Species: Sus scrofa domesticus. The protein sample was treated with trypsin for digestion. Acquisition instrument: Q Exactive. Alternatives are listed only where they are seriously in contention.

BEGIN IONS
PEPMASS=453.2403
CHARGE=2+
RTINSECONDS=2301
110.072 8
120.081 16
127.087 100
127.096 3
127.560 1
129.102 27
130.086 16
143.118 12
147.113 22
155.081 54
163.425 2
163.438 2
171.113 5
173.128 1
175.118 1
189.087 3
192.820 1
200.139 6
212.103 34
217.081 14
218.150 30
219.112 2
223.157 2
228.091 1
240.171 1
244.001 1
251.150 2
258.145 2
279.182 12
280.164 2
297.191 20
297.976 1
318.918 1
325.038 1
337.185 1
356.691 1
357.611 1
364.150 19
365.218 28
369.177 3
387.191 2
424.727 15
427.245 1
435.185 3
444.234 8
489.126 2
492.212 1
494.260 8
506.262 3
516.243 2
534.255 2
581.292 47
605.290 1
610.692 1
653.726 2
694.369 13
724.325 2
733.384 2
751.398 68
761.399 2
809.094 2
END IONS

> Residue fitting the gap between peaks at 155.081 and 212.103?
Gap of 57.022 observed, consistent with residue mass 57.021 for glycine (G).

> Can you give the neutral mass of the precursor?
904.466 Da, the result of (m/z minus 1.00728) times 2.

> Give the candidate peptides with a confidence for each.
GPGISEFAK (high)

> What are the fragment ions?
120.081 [immonium F], 127.087 [a2+], 129.102 [y1-H2O+], 130.086 [y1-NH3+], 143.118 [internal GI-CO], 147.113 [y1+], 155.081 [b2+], 171.113 [internal GI], 189.087 [internal SE-CO], 200.139 [y2-H2O+], 212.103 [b3+], 217.081 [internal SE], 218.150 [y2+], 219.112 [internal FA], 258.145 [internal GIS], 364.150 [internal SEF], 365.218 [y3+], 424.727 [y8++], 435.185 [internal SEFA], 444.234 [precursor-H2O++], 494.260 [y4+], 581.292 [y5+], 694.369 [y6+], 733.384 [y7-H2O+], 751.398 [y7+]